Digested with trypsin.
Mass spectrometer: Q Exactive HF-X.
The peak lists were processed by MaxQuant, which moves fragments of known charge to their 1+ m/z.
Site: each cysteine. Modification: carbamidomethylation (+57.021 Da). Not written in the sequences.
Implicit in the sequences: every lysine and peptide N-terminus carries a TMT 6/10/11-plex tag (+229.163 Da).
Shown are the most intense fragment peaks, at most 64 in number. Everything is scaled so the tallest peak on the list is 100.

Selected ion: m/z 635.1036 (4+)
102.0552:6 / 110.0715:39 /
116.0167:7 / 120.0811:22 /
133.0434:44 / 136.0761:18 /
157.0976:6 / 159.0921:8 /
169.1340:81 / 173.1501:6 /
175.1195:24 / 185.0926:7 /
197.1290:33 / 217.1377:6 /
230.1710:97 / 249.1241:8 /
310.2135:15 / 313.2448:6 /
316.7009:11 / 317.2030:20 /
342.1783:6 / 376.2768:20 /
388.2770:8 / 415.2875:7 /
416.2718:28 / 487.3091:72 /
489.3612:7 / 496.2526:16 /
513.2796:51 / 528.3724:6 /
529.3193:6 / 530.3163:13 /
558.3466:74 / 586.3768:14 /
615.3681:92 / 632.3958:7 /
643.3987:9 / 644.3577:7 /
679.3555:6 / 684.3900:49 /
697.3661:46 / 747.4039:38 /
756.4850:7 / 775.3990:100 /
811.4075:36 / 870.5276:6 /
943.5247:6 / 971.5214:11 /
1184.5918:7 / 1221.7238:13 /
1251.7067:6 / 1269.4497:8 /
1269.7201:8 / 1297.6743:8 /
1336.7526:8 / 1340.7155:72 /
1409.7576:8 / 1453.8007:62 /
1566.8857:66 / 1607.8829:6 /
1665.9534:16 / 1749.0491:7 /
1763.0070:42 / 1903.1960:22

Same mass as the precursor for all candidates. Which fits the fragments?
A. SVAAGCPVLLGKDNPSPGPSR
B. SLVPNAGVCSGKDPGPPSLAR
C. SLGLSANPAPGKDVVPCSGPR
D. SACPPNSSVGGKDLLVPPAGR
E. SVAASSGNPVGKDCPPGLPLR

A: SVAAGCPVLLGKDNPSPGPSR. b and y ions matched to peaks: 16 for A, 2 for B, 3 for C, 3 for D and 5 for E.

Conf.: 99%
Peaks accounted for: 133.0434 = Imm-C(cam), 157.0976 = internal-PS-CO, 169.1340 = internal-PV-CO, 175.1195 = y(1), 185.0926 = internal-PS, 197.1290 = internal-PV, 230.1710 = intact tag, 310.2135 = internal-PVL, 317.2030 = b(1), 342.1783 = y(3)-NH3, 388.2770 = a(2), 415.2875 = internal-GK, 416.2718 = b(2), 487.3091 = b(3), 496.2526 = y(5)-NH3, 513.2796 = y(5), 528.3724 = internal-LGK, 530.3163 = internal-GKD, 558.3466 = b(4), 615.3681 = b(5), 643.3987 = internal-LGKD, 644.3577 = internal-GKDN, 679.3555 = y(7)-H2O, 684.3900 = internal-KDNP, 697.3661 = y(7), 747.4039 = a(6), 775.3990 = b(6), 811.4075 = y(8), 943.5247 = a(8), 971.5214 = b(8), 1340.7155 = y(11), 1453.8007 = y(12), 1566.8857 = y(13), 1665.9534 = y(14), 1763.0070 = y(15)